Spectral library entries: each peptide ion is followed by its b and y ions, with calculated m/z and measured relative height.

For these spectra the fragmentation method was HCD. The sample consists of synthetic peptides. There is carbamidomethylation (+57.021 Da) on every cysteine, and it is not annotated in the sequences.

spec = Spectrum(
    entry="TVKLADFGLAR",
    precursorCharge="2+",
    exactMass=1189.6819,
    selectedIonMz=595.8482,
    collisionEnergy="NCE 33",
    productMz=[175.119, 201.123, 329.218, 416.262, 442.302, 495.790, 513.340, 545.324, 563.330, 628.366, 678.357, 749.394, 862.478, 990.573],
    i=[612, 108, 67, 95, 251, 798, 63, 56, 555, 67, 234, 962, 999, 486],
    annotation=["y1", "b2", "b3", "y4", "b4", "y9(2+)", "b5", "y10(2+)", "y5", "b6", "y6", "y7", "y8", "y9"]
)

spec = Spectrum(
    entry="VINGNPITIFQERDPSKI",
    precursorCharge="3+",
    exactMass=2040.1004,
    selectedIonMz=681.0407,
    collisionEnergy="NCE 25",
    productMz=[132.102, 213.160, 260.197, 327.203, 444.282, 498.267, 560.293, 616.835, 667.359, 772.428, 829.449, 857.960, 914.981, 971.523, 972.511, 1119.579, 1232.663],
    i=[34, 581, 34, 48, 116, 49, 26, 43, 47, 414, 72, 178, 999, 94, 31, 37, 30],
    annotation=["y1", "b2", "y2", "b3", "y4", "b5", "y9(2+)", "y10(2+)", "y11(2+)", "y13(2+)", "y14(2+)", "y15(2+)", "y16(2+)", "y17(2+)", "y8", "y9", "y10"]
)

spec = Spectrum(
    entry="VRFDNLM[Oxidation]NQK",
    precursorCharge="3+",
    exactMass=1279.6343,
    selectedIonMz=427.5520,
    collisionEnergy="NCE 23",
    productMz=[147.113, 202.126, 256.177, 259.640, 268.628, 275.171, 316.661, 325.171, 373.203, 389.214, 403.245, 446.721, 503.742, 518.272, 536.250, 591.290, 632.315, 649.334, 745.399, 763.377, 892.435, 1006.477],
    i=[87, 6, 47, 27, 41, 33, 105, 167, 50, 372, 16, 23, 23, 200, 805, 44, 999, 111, 152, 14, 17, 8],
    annotation=["y1", "b3(2+)", "b2", "b4(2+)", "y4(2+)", "y2", "b5(2+)", "y5(2+)", "b6(2+)", "y3", "b3", "b7(2+)", "b8(2+)", "b4", "y4", "y9(2+)", "b5", "y5", "b6", "y6", "b7", "b8"]
)

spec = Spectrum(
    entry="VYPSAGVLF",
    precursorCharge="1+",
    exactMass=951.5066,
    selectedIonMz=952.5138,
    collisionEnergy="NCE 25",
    productMz=[263.139, 279.170, 360.192, 447.224, 506.297, 518.261, 575.282, 593.329, 674.351, 690.382, 787.435, 853.445],
    i=[30, 31, 17, 12, 33, 56, 172, 10, 544, 999, 287, 49],
    annotation=["b2", "y2", "b3", "b4", "y5", "b5", "b6", "y6", "b7", "y7", "b8", "y8"]
)

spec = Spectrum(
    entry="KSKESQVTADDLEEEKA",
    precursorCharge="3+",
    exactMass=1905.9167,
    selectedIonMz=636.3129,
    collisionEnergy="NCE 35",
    productMz=[216.134, 218.150, 280.656, 344.229, 344.685, 347.193, 394.219, 444.743, 473.272, 476.235, 480.261, 537.775, 560.304, 560.754, 595.288, 605.278, 651.830, 688.362, 716.352, 718.362, 780.873, 787.431, 833.389, 888.479, 889.918, 948.416, 959.516, 1019.453, 1074.543, 1120.500, 1189.570, 1219.569],
    i=[218, 894, 123, 122, 135, 552, 239, 209, 120, 598, 142, 203, 169, 30, 449, 702, 72, 806, 115, 533, 62, 600, 529, 155, 42, 999, 76, 858, 35, 836, 126, 121],
    annotation=["b2", "y2", "b5(2+)", "b3", "b6(2+)", "y3", "b7(2+)", "b8(2+)", "b4", "y4", "b9(2+)", "b10(2+)", "b5", "y10(2+)", "b11(2+)", "y5", "b12(2+)", "b6", "b13(2+)", "y6", "b14(2+)", "b7", "y7", "b8", "y16(2+)", "y8", "b9", "y9", "b10", "y10", "b11", "y11"]
)

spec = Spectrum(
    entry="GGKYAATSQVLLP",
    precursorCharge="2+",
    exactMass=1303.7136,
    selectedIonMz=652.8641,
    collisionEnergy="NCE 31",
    productMz=[116.071, 229.155, 243.145, 325.169, 406.208, 432.714, 477.246, 482.248, 538.790, 548.283, 649.330, 736.362, 864.421, 963.489, 1076.573, 1189.658, 1190.678],
    i=[999, 353, 54, 24, 47, 202, 123, 215, 43, 196, 135, 38, 394, 524, 451, 154, 86],
    annotation=["y1", "y2", "b3", "b7(2+)", "b4", "b9(2+)", "b5", "b10(2+)", "b11(2+)", "b6", "b7", "b8", "b9", "b10", "b11", "b12", "y11"]
)